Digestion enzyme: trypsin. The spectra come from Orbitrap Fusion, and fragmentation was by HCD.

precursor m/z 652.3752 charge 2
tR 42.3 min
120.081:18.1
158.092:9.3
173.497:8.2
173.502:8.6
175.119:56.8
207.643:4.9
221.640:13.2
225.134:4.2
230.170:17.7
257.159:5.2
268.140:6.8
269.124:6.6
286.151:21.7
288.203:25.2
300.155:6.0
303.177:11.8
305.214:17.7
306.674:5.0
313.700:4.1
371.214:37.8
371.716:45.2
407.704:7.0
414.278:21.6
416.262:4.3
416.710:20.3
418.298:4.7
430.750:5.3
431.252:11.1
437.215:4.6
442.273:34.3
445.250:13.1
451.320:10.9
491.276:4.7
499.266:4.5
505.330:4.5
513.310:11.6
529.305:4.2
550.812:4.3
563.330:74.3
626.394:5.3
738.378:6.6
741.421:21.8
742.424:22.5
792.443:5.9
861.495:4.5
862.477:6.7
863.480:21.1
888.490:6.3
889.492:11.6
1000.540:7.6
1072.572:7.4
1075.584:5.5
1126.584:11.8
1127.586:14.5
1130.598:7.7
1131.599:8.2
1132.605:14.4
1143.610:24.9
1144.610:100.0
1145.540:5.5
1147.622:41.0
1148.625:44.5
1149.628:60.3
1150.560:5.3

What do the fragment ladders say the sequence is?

The precursor, m/z 652.3752 with charge state 2+, has neutral mass 1302.736 Da.

y ladder as read from the C-terminus, with water plus a proton (19.018) as the base:
y1 175.119: +156.101 = R
y2 303.177: +128.058 = Q
y3 416.262: +113.085 = L/I
y4 563.330: +147.068 = F
y? 862.477: +299.147 = possibly L/I + W
Spacing between the final y ion and MH+: 441.27 = H with the terminal +304.21

b ladder, read from the N-terminal end, beginning with a proton (1.007):
b1 442.273: +441.266 = H with the terminal +304.21
b2 513.310: +71.037 = A
b3 626.394: +113.084 = L/I
b4 741.421: +115.027 = D
b5 888.490: +147.069 = F
Subtracting water and the last b ion from MH+: 397.24 = a gap of unknown composition

Assigned peptide (+304.21)-HALDFIQR, theoretical mass 1302.737 Da. Caveat: nothing in these steps tells L from I.

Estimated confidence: near certain, 99%
Annotated peaks: imm(F) (120.081), y1-NH3+ (158.092), y1+ (175.119), y2-NH3+ (286.151), int. ALD (300.155), y2+ (303.177), intact tag (305.214), b4++ (371.214), a1+ (414.278), y3+ (416.262), b1+ (442.273), b2+ (513.310), y4+ (563.330), b3+ (626.394), b4+ (741.421), y7+ (862.477), b5+ (888.490)